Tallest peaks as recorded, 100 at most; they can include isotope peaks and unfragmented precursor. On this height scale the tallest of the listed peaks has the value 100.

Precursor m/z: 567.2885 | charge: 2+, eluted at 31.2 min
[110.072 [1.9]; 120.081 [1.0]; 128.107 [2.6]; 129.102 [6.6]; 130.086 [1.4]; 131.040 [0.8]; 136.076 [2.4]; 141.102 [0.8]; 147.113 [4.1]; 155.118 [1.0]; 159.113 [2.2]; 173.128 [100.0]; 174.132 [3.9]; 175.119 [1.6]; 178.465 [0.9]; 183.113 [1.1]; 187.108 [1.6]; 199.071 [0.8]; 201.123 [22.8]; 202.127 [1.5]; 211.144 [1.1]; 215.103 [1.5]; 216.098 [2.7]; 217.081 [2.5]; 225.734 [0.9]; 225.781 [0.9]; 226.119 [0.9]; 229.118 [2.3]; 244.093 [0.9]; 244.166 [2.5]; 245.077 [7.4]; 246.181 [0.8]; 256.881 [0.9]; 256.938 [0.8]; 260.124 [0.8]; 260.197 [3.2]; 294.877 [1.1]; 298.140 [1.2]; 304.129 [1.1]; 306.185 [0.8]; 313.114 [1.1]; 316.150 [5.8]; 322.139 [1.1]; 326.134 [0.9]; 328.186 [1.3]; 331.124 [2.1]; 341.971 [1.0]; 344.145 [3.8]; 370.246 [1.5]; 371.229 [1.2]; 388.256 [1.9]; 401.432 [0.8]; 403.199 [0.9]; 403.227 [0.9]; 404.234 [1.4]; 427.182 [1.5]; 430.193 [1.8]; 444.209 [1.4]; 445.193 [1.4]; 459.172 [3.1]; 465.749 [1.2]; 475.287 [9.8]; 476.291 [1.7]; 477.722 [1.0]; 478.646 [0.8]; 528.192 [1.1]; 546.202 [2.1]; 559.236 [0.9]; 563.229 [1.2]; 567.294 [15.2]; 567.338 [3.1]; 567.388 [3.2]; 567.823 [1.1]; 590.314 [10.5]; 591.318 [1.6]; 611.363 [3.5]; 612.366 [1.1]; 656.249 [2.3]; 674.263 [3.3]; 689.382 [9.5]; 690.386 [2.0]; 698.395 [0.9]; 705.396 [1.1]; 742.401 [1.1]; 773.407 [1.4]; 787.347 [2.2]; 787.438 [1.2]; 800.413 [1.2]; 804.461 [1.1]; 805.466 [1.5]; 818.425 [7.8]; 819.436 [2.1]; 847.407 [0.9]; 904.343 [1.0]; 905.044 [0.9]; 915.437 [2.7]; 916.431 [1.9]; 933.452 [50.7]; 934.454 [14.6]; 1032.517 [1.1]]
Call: TVDEVDSQIK
Estimated probability: 0.99
Molecular formula: C47H80N12O20; Calculated monoisotopic mass: 1132.5612 Da; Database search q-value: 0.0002; Species: Phaffia rhodozyma; Neutral mass: 1132.562 Da; Order taken from the database: none
Peaks accounted for:
a2 173.128
y8 933.452
b2 201.123
y8 isotope 934.454
y5 590.314
y4 475.287
y6 689.382
y7 818.425
int DE 245.077
y1-H2O 129.102
b3 316.150
y1 147.113
a2 isotope 174.132
int VDE 344.145
y2 260.197
int DEVD 459.172
int SQ 216.098
y8-H2O 915.437
int DE-CO 217.081
int EV 229.118
int DSQ 331.124
y6 isotope 690.386
y3 388.256
int VDSQ 430.193
y4 isotope 476.291
int VD-CO 187.108
y5 isotope 591.318
b2 isotope 202.127
b4-H2O 427.182
y3-H2O 370.246
int VD 215.103
int DSQI 444.209
b4 445.193
y1-NH3 130.086
y7-H2O 800.413
y3-NH3 371.229
b3-H2O 298.140
b2-H2O 183.113
y9 1032.517
int DSQ-H2O 313.114
int VDE-H2O 326.134

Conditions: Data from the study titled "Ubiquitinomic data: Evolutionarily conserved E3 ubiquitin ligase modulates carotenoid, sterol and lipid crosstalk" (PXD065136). organism=Phaffia rhodozyma. Cleavage enzyme: trypsin. Precursors were fragmented using HCD; instrument: Q Exactive HF-X.